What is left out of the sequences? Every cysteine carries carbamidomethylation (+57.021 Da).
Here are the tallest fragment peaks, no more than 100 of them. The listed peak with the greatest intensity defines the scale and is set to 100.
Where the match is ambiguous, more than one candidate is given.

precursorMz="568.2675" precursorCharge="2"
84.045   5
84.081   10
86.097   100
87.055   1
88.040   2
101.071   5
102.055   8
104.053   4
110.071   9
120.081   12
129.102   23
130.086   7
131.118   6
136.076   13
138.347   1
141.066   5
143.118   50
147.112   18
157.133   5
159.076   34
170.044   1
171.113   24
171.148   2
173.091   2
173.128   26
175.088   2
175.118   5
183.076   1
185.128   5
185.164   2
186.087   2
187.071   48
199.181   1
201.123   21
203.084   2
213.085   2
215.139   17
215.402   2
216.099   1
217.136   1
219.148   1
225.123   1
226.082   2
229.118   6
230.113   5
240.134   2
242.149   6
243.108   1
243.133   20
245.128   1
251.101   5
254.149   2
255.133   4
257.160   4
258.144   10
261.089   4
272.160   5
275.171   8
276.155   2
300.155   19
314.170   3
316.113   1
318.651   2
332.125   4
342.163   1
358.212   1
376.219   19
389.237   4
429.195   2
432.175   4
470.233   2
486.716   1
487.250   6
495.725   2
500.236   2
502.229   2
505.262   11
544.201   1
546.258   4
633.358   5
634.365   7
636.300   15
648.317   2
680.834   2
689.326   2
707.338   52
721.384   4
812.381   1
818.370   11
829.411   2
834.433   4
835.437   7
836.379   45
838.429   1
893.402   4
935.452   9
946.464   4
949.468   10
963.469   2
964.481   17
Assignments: 86.097 [immonium L/I] | 707.338 [y6] | 187.071 [b2] | 836.379 [y7] | 159.076 [a2] | 129.102 [y1-H2O] | 243.133 [internal LE] | 300.155 [b3] | 376.219 [y3] | 147.112 [y1] | 215.139 [internal LE-CO] | 636.300 [y5] | 818.370 [y7-H2O] | 505.262 [y4] | 949.468 [y8] | 84.081 [immonium K-NH3] | 258.144 [y2-NH3] | 102.055 [immonium E] | 275.171 [y2] | 130.086 [y1-NH3] | 487.250 [y4-H2O] | 101.071 [immonium Q] | 157.133 [internal AL-CO] | 185.128 [internal AL] | 272.160 [a3] | 230.113 [internal TQ] | 84.045 [immonium E-H2O] | 332.125 [internal EAM] | 104.053 [immonium M] | 257.160 [y2-H2O] | 261.089 [internal ME] | 314.170 [internal ALE] | 429.195 [b4] | 689.326 [y6-H2O] | 203.084 [internal AM] | 500.236 [b5] | 88.040 [a1] | 175.088 [internal AM-CO] | 318.651 [y5^2] | 358.212 [y3-H2O] | 225.123 [internal LE-H2O]
Possible peptides:
#1 DALEAMETQK - firm
PTMs: none
Calculated monoisotopic mass: 1134.5227 Da
Explained intensity: 64%
Cleavages seen: 8 of 9
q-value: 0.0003
Order not fixed by the main ion series: D1-A2

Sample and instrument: Protease used: trypsin. Mass spectrometer used: Q Exactive HF.